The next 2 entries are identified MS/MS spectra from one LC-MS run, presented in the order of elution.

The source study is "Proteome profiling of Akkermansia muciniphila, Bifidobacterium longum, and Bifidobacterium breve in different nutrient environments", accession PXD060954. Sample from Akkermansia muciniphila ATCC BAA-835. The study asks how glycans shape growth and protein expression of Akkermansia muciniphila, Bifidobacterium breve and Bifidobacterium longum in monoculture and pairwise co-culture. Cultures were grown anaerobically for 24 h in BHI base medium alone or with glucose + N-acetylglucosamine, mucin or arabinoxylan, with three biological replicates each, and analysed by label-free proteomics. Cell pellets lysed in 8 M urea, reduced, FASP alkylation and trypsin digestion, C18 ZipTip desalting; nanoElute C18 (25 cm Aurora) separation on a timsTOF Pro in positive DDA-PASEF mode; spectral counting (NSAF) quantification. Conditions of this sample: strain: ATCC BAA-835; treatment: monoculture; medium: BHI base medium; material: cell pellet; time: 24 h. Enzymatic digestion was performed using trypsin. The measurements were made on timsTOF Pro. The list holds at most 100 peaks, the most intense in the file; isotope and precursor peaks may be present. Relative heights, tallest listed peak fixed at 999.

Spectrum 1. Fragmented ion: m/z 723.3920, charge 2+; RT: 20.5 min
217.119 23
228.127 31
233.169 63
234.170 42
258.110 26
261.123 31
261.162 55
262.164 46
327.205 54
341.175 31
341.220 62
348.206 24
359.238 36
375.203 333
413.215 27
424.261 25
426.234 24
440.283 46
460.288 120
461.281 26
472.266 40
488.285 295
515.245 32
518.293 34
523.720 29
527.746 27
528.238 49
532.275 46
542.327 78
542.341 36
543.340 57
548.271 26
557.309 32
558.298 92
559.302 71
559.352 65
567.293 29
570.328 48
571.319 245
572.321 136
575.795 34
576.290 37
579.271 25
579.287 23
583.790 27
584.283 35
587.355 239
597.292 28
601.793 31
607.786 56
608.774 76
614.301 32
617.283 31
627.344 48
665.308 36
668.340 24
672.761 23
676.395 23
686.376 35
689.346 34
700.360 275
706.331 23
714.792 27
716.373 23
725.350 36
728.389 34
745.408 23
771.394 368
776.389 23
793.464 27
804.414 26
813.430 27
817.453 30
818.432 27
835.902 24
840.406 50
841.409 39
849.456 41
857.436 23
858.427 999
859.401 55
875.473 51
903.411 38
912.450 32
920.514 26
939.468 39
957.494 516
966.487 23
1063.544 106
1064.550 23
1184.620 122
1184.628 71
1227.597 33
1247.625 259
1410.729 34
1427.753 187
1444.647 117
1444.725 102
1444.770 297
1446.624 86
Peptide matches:
  FLNLVSAEPDIAR via the M+1 peak	0.99
Monoisotopic mass: 1443.7722 Da; Explained intensity: 55%; Cleavages seen: 8 of 12; Protein's organism: Akkermansia muciniphila
Peak assignments:
359.24  y3
571.32  y5
700.36  y6
771.39  y7
858.43  y8
957.49  y9
1184.63  y11
261.16  b2
375.20  b3
488.29  b4
587.36  b5
840.41  y8-18
570.33  b5-17
728.39  b7-17
857.44  b8-17
460.29  a4
1444.77  prec
341.22  int LNL
440.28  int LNLV
572.32  y5 iso1
841.41  y8-18 iso1

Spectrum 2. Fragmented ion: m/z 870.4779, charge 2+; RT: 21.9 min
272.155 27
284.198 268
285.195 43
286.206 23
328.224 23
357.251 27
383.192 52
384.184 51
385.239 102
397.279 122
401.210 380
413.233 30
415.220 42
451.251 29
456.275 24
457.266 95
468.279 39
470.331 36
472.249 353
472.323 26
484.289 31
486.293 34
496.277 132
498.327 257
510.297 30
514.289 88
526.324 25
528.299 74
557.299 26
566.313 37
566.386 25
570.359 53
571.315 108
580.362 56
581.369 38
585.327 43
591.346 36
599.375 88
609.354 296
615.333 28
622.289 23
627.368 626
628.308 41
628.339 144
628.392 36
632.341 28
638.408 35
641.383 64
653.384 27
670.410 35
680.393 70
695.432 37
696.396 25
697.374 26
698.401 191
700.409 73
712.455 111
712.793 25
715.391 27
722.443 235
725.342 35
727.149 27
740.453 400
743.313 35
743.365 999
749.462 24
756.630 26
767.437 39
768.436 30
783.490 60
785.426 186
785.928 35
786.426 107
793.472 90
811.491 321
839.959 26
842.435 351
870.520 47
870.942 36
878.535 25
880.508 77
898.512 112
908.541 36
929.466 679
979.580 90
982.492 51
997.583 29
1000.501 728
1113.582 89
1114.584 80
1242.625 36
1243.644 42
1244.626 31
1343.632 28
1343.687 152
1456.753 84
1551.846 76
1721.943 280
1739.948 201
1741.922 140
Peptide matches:
  GILLTEIASVN[+0.9840]GVAPER	0.99
Monoisotopic mass: 1738.9465 Da; Precursor error: -3.0 ppm; Explained intensity: 74%; Cleavages seen: 13 of 16; Protein's organism: Akkermansia muciniphila
Peak assignments:
401.21  y3
472.25  y4
571.32  y5
628.34  y6
743.37  y7
842.44  y8
929.47  y9
1000.50  y10
1113.58  y11
557.30  y11(2+)
1242.63  y12
1343.69  y13
1456.75  y14
785.43  y15(2+)
284.20  b3
397.28  b4
498.33  b5
627.37  b6
740.45  b7
811.49  b8
898.51  b9
997.58  b10
384.18  y3-17
982.49  y10-18
1551.85  y15-18
609.35  b6-18
722.44  b7-18
793.47  b8-18
880.51  b9-18
979.58  b10-18
470.33  a5
599.38  a6
712.46  a7
783.49  a8
870.52  a9
1739.95  prec
328.22  int LLT
415.22  int TEIA
457.27  int LLTE
785.93  y15(2+) iso1
1114.58  y11 iso1